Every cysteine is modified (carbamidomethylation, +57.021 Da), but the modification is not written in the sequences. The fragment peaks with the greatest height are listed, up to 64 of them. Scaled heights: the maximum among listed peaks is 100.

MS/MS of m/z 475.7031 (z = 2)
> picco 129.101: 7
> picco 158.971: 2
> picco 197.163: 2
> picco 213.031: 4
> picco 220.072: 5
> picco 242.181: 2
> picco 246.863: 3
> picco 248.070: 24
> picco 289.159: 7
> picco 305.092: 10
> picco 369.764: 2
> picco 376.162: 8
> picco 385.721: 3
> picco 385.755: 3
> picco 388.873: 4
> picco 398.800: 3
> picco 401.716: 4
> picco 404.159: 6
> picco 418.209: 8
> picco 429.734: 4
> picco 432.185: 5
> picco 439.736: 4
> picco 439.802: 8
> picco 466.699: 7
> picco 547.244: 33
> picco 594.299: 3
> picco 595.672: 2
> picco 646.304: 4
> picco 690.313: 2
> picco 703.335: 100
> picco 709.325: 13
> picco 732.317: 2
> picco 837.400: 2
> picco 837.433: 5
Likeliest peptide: SCGVEEGGR
Match probability: 99%
Mods: only the fixed ones
Share of listed intensity explained: 73%
Cleavages seen: 6 of 8
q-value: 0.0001
Protein match: Long-chain-fatty-acid--CoA ligase (CEY00_Acc28782, A0A2R6PHU0)
Position in protein: 97-105
Order taken from the database: G7-R9
Ion assignments: 289.159 y_3, 418.209 y_4, 547.244 y_5, 646.304 y_6, 703.335 y_7, 432.185 y_8²⁺, 248.070 b_2, 305.092 b_3, 404.159 b_4, 220.072 a_2, 376.162 a_4, 466.699 parent-H2O²⁺

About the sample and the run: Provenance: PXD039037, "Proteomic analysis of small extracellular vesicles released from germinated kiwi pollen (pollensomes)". The biological source of the sample is Actinidia chinensis. Sample conditions: material: extracellular vesicles from pollen; treatment: germinated pollen; medium: germination medium (10% sucrose, boric acid, calcium nitrate). Digestion: trypsin. Measured on TripleTOF 6600.